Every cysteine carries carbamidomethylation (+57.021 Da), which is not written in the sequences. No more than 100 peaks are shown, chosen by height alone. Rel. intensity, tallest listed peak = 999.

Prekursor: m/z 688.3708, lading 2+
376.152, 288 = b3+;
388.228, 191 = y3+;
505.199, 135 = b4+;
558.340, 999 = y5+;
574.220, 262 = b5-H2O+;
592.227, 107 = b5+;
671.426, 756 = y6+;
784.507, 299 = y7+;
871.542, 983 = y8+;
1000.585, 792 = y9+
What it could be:
1) [+42.0106]-TTMESLIGLVNR [99%]
Modified residues: acetylation on the N-terminus
Calculated mass: 1374.7177 Da
Explained intensity: 100%
Order taken from the database: T1-M3, G8-L9, V10-R12

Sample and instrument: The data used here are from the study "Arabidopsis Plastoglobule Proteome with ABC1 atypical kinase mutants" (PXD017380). Species: Arabidopsis thaliana. Sample details: strain: Col-0; time: 2.5 weeks growth; medium: soil, 16 hour photoperiod. Protease used: trypsin. The peptides were measured on Q Exactive.